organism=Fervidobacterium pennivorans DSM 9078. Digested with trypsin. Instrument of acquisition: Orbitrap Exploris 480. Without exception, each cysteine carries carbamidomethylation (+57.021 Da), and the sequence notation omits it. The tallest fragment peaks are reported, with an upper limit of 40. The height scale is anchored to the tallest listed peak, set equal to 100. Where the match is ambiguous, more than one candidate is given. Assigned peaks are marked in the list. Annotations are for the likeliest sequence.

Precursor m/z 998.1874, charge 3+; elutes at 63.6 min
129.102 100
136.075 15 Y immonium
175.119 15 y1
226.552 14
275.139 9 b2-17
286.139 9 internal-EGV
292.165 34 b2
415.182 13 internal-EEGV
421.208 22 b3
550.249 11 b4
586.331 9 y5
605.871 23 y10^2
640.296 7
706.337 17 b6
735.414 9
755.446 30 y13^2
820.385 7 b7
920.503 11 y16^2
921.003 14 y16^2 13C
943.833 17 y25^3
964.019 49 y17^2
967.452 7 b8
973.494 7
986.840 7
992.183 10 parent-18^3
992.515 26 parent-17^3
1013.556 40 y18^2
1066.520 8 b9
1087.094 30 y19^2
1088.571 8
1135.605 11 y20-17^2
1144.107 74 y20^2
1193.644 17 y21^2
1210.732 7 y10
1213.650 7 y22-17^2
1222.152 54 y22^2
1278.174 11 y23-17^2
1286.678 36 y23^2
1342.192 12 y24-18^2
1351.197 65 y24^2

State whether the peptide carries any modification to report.
No, none to report.

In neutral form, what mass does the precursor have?
Using (m/z − 1.00728) × 3, the mass is 2991.540 Da.

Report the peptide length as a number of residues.
It has 26 residues.

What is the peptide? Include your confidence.
YKEEGVNFVSSQDIADRLNIKPSQVR, probability 99%